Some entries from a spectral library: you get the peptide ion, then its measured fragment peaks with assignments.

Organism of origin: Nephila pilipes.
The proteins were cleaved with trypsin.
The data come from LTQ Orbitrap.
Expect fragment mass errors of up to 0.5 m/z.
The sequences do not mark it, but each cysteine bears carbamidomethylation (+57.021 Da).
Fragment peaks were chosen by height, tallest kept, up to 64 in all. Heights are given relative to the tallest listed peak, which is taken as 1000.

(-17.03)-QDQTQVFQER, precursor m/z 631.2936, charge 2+
228.26  42
240.90  35
260.95  30
304.14  73 <y2>
314.09  82
329.97  33
339.42  31
344.29  46
347.12  68
372.11  32
382.25  52
384.27  50
387.24  42
390.11  53
400.16  162
404.20  270 <y6^2>
411.26  32
432.35  214 <y3>
438.21  54 <b4-18>
439.13  54
444.41  46
454.72  63
456.04  88 <b4>
457.29  77
458.21  94
472.21  81
475.91  83
485.34  60
489.46  33
499.11  48
517.46  103
522.85  117
525.38  34
528.65  32
556.38  123
557.24  140
560.81  51
566.20  127 <b5-18>
574.40  120
575.31  432
576.25  46
579.27  297 <y4>
580.66  41
584.09  220 <b5>
596.39  167
604.13  36
613.48  745
617.15  35
622.54  306 <parent-18^2>
670.48  32
678.40  305 <y5>
683.34  350 <b6>
688.26  1000
752.50  47
787.48  312
830.21  181 <b7>
841.28  83
858.86  174
860.62  68
916.27  39
958.14  53
973.40  124
1044.61  67
1087.52  35 <b9>
How sure: 99%

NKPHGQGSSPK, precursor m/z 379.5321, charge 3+
115.85  25
129.12  87 <y1-18>
138.20  30
184.05  29
186.18  49
204.00  56
208.94  145
225.22  66
226.06  171 <b2-17 or y2-18>
230.75  23
236.37  28
239.12  65
244.18  26 <y2>
250.97  26
267.33  23
293.02  22
301.02  76
311.52  22
313.11  34
314.00  21
319.08  74
321.39  24
322.15  77
331.64  56
338.23  24
339.01  35
344.39  25
345.16  88
348.02  42
353.79  48
356.21  46
360.41  27
361.36  49
362.42  104
363.96  79
368.05  785
369.36  47
370.23  32
373.12  44
374.06  87
399.23  37
404.46  167
424.12  34
429.45  60
430.27  45
438.85  354
447.60  576 <y9^2 or b9^2>
448.40  265
450.72  43
457.28  78
460.34  45
466.49  1000
475.40  134 <y5>
477.43  115 <b4>
481.53  21
487.06  46
495.75  22
496.48  62
504.96  29
505.84  31
511.91  175 <y10^2>
516.93  122
660.02  51
660.68  28
How sure: 99%

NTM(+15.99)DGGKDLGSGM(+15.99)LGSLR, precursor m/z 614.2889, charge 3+
271.07  47
288.58  40
346.67  63
356.45  70
357.23  130 <y3-18>
358.42  49
359.20  99
363.20  86 <b3>
375.21  55
427.12  46
432.39  346 <y4>
438.46  86
447.74  100
460.76  62
466.08  54
484.50  42
529.23  48
535.12  45 <b5>
537.94  72
545.53  131 <y5>
548.71  47
557.26  94
566.18  87 <b12-18^2>
570.36  82
573.93  97
576.36  76
579.57  51
582.18  98
583.65  72
586.91  85
587.59  65
591.16  174
593.26  179
596.42  159
601.88  107
602.51  1000
605.74  223
625.42  48 <y12^2>
640.14  89
648.64  135 <b13^2>
673.29  40
682.58  205 <y14^2>
688.05  42
692.69  93
696.61  226
697.36  57
705.28  147 <b14^2>
725.62  119
730.93  89
734.06  126 <b15^2>
740.09  195 <y15^2>
749.32  78 <y7>
768.40  73
777.65  62
793.53  45
813.55  458 <y16^2>
820.19  39
825.21  49
835.27  150 <b8>
836.03  154
875.62  47
893.35  128 <y9>
930.48  39
948.55  89 <b9>
How sure: 99%

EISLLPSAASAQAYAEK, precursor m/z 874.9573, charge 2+
289.20  14
347.39  18
397.06  17
406.88  18
425.03  93 <b4-18>
443.16  34 <b4>
493.05  17
510.26  15
511.37  18
538.13  107 <b5-18>
555.50  15
556.29  115 <b5>
581.41  19
597.47  32 <y12^2>
627.55  13
639.96  17
653.94  29 <y13^2>
709.17  51 <y6>
722.22  18
753.77  13
764.57  23
780.58  12
790.06  16
793.09  28
793.90  12
811.30  34 <b8>
814.47  12
815.99  17
817.18  13
844.48  13
856.57  40
858.22  18
861.38  13
864.31  14
867.34  18
904.05  14
920.42  23 <y9-18>
938.00  29
938.62  50
955.33  17
988.43  29
1009.39  12
1020.54  12
1021.68  31
1029.99  14
1040.16  25
1041.52  11
1055.01  43
1064.75  20
1068.44  12
1088.84  38
1096.44  16
1103.63  16
1126.50  13
1166.35  14
1167.68  13
1175.39  38 <y12-18>
1192.81  46
1193.50  1000 <y12>
1210.97  12
1239.70  20
1306.59  55 <y13>
1402.31  30
1473.59  21 <b15>
How sure: 99%